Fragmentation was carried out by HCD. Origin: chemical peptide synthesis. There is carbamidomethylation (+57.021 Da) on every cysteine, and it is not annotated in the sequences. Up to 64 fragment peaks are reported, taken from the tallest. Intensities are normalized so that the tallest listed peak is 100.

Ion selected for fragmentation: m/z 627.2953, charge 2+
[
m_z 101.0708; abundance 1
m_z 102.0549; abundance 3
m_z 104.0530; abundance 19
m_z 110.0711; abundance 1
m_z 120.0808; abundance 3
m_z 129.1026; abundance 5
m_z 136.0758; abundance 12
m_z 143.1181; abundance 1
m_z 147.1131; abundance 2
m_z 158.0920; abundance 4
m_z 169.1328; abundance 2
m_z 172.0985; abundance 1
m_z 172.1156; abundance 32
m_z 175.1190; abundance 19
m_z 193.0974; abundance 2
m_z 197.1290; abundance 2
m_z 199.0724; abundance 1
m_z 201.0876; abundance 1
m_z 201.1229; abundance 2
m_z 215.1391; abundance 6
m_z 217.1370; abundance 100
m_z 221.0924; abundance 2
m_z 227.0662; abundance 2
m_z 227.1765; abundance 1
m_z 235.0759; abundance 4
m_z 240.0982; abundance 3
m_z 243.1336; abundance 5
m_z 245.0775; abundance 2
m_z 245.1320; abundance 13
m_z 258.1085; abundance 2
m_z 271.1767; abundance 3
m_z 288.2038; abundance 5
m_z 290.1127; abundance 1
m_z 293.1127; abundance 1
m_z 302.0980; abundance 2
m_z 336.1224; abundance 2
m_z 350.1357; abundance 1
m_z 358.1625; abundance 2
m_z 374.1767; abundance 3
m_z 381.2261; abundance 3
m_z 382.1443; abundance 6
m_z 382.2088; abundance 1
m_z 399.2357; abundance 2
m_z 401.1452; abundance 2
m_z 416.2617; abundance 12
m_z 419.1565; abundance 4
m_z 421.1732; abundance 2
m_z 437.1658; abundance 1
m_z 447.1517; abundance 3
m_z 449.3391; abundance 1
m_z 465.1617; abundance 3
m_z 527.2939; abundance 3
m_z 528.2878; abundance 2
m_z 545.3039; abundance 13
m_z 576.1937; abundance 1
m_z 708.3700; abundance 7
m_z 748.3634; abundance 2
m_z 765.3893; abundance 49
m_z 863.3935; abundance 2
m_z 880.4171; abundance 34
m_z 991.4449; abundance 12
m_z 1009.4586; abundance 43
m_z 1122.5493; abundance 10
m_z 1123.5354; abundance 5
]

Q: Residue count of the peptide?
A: It contains 10 residues.

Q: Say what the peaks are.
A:
101.0708 → imm. Q
102.0549 → imm. E
104.0530 → imm. M
136.0758 → imm. Y
158.0920 → y1-NH3
175.1190 → y1
193.0974 → internal GY-CO
215.1391 → internal LE-CO
217.1370 → a2
221.0924 → internal GY
227.0662 → internal ED-H2O
240.0982 → internal EQ-H2O
243.1336 → internal LE
245.0775 → internal ED
245.1320 → b2
258.1085 → internal EQ
271.1767 → y2-NH3
288.2038 → y2
293.1127 → internal YE
302.0980 → internal EDG
350.1357 → internal GYE
358.1625 → internal LED
374.1767 → b3
399.2357 → y3-NH3
416.2617 → y3
421.1732 → internal YEQ
465.1617 → internal EDGY
527.2939 → y4-H2O
545.3039 → y4
708.3700 → y5
748.3634 → y6-NH3
765.3893 → y6
863.3935 → y7-NH3
880.4171 → y7
991.4449 → y8-H2O
1009.4586 → y8
1122.5493 → y9

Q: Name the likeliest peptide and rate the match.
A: MLEDGYEQLR - almost certain, 99%

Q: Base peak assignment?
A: What appears at m/z 217.1370 is a2, namely the first 2 residues (ML), charge 1+, minus CO.

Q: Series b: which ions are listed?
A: b2 and b3.

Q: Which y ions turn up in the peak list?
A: y1, y2, y3, y4, y5, y6, y7, y8 and y9.

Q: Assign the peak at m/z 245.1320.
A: m/z 245.1320: b2, the first 2 residues (ML), charge 1+.